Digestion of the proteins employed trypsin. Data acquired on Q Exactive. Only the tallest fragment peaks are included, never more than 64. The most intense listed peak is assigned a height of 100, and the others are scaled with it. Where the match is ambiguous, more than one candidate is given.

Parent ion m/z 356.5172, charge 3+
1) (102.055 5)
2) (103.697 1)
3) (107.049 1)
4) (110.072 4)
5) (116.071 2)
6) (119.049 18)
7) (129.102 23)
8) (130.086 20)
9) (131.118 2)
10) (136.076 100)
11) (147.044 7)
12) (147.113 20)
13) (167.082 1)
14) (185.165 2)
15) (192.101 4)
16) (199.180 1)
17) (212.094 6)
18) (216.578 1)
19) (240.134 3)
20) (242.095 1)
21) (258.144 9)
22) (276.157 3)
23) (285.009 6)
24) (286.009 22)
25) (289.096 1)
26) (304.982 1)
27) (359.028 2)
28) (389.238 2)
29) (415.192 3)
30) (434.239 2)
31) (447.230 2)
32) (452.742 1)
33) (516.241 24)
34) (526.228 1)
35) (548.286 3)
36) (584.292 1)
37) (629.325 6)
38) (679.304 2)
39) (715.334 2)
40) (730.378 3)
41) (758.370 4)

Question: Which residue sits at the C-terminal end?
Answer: It is lysine (K).

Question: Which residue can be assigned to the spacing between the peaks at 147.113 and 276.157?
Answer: The gap is 129.044, which matches glutamate (E), residue mass 129.043.

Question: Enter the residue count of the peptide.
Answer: 8 amino acid residues.

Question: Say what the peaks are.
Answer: 147.11 y1 +K, 276.16 y2 +E, 415.19 b3 +ERE, 516.24 b4 +T, 629.33 b5 +L, 129.10 y1-H2O, 130.09 y1-NH3, 258.14 y2-H2O, 102.06 a1, 136.08 immonium Y

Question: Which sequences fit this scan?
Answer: ERETLYEK
Probability: 98%

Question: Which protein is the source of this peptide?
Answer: serine-type D-Ala-D-Ala carboxypeptidase (B4122_4000, A0AAP1E1I2), residues 529 to 536.

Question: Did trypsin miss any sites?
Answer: The number of missed sites is 1: after R2.

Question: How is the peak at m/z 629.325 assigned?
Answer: m/z 629.325 represents b5, namely the first 5 residues (ERETL), charge 1+.

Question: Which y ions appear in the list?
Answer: y1 and y2.